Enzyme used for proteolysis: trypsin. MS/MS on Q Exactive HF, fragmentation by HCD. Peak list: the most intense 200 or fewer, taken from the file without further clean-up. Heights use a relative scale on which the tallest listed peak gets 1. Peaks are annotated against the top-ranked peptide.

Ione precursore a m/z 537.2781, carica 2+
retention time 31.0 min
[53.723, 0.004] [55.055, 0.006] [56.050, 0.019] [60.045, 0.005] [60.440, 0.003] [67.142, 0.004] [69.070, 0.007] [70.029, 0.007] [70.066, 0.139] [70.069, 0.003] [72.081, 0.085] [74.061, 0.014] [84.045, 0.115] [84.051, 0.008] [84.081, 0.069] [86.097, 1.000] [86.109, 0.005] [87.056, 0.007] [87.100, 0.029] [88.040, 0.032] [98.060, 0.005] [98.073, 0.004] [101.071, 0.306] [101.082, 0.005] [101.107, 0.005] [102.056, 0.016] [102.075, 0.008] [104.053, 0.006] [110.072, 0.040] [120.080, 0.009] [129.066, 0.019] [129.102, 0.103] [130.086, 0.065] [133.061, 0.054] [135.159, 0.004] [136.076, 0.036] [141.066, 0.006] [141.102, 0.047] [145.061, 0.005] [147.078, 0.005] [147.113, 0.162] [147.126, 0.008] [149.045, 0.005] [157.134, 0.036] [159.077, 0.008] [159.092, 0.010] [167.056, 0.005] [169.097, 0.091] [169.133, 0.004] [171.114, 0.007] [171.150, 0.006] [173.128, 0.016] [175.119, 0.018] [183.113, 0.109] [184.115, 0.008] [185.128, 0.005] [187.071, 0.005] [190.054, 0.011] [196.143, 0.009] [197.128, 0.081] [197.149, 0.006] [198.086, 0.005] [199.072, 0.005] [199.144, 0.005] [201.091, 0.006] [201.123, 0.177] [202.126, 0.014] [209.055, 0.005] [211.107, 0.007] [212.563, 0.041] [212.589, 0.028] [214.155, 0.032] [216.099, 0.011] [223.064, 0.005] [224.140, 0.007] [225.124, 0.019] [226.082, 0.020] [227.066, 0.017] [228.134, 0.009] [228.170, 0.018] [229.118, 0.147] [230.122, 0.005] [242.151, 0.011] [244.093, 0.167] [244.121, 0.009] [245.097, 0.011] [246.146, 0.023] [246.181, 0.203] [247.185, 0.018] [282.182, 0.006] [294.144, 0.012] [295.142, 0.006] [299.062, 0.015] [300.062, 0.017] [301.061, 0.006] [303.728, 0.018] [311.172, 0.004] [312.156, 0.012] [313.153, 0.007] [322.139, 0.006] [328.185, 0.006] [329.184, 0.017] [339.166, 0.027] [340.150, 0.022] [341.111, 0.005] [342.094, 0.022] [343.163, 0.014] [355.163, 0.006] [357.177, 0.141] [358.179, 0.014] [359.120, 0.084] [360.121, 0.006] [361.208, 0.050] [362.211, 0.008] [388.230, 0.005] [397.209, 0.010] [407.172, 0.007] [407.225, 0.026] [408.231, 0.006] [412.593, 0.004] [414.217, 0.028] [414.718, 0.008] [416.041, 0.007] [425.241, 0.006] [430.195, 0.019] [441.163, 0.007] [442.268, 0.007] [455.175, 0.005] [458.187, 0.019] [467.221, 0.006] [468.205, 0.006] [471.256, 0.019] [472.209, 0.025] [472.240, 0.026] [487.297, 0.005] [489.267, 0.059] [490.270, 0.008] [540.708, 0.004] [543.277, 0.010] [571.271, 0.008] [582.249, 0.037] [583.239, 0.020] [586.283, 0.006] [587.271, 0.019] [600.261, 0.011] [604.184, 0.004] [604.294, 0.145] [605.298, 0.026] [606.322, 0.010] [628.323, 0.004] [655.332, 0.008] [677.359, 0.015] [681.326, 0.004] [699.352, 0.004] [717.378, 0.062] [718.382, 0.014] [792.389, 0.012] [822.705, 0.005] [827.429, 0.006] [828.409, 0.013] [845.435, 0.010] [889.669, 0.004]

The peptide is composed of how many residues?
Residues: 9.

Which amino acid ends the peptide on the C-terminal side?
That is lysine (K).

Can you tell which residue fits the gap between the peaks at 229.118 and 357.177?
Measured gap 128.059 versus residue mass 128.059: a match to glutamine (Q).

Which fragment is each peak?
147.113 -> y1 +K, 246.181 -> y2 +V, 361.208 -> y3 +D, 489.267 -> y4 +Q, 604.294 -> y5 +D, 717.378 -> y6 +I, 845.435 -> y7 +Q, 229.118 -> b2 +LD, 357.177 -> b3 +Q, 129.102 -> y1-H2O, 130.086 -> y1-NH3, 228.170 -> y2-H2O, 471.256 -> y4-H2O, 472.240 -> y4-NH3, 586.283 -> y5-H2O, 587.271 -> y5-NH3, 827.429 -> y7-H2O, 828.409 -> y7-NH3, 414.217 -> y7-H2O²⁺, 211.107 -> b2-H2O, 339.166 -> b3-H2O, 340.150 -> b3-NH3, 201.123 -> a2, 329.184 -> a3, 214.155 -> int. QI-CO, 216.099 -> int. DQ-CO, 242.151 -> int. QI, 244.093 -> int. DQ, 343.163 -> int. QDV, 359.120 -> int. DQD, 458.187 -> int. DQDV, 72.081 -> Imm-V, 84.045 -> Imm-Q-NH3, 84.081 -> Imm-K-NH3, 86.097 -> Imm-L/I, 88.040 -> Imm-D, 101.071 -> Imm-Q, 101.107 -> Imm-K, 87.100 -> Imm-L/I 13C, 202.126 -> a2 13C, 230.122 -> b2 13C, 245.097 -> int. DQ 13C, 247.185 -> y2 13C, 358.179 -> b3 13C, 360.121 -> int. DQD 13C, 362.211 -> y3 13C, 414.718 -> y7-H2O²⁺ 13C, 490.270 -> y4 13C, 605.298 -> y5 13C, 718.382 -> y6 13C

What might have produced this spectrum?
{"LDQIDQDVK": "99%"}